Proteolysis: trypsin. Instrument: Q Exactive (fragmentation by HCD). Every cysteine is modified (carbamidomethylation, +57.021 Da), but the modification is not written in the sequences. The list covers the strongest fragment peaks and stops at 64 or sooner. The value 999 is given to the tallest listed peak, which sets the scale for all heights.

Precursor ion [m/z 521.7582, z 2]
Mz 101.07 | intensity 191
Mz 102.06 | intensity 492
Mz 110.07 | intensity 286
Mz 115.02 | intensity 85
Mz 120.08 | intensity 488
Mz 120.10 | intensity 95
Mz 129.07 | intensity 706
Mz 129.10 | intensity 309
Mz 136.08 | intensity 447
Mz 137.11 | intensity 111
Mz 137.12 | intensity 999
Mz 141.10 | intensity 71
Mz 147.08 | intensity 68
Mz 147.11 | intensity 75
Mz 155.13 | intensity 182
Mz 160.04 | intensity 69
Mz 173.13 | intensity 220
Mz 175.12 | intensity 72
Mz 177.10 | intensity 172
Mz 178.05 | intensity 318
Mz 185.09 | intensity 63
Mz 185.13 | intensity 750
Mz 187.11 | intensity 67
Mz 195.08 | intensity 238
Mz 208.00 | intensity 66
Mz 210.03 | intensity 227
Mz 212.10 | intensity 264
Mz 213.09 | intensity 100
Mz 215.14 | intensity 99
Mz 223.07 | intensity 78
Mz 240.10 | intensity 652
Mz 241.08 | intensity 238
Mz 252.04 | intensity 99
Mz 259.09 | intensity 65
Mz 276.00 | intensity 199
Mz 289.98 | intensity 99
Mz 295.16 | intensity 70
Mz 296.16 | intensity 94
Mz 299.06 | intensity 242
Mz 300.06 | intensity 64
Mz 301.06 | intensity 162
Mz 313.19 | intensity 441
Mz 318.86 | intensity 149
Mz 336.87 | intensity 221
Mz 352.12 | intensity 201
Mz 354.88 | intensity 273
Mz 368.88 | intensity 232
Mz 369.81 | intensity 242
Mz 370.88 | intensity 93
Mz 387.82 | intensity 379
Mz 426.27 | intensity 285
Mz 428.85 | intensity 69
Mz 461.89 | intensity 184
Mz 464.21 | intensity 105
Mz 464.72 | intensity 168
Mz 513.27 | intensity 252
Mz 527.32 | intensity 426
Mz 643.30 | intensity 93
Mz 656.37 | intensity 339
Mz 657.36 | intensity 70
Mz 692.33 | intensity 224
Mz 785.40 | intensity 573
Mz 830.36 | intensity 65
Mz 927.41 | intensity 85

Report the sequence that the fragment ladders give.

Precursor m/z 521.7582 at 2+ works out to 1041.502 Da neutral mass.

y ladder, starting at 19.018 for water plus a proton, read from the C-terminus:
y1 185.13: +166.11 = R(+10.01)
y2 313.19: +128.06 = Q
y3 426.27: +113.08 = L/I
y4 527.32: +101.05 = T
y5 656.37: +129.05 = E
y6 785.40: +129.03 = E
Subtracting the last y ion from MH+: 257.11 = possibly A + W, or E + Q (order not shown)

These singly charged ions give only part of the sequence: <gap 257.11>EETLQR(+10.01). Read L as L or I.

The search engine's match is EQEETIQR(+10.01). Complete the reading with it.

EQ weighs 257.101, for the gap of 257.11.
Calculated mass 1041.497 Da; observed 1041.502 Da.

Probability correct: 99%
Marked peaks:
101.07 imm. Q
102.06 a1+
185.13 y1+
240.10 b2-H2O+
241.08 b2-NH3+
296.16 y2-NH3+
313.19 y2+
426.27 y3+
527.32 y4+
656.37 y5+
785.40 y6+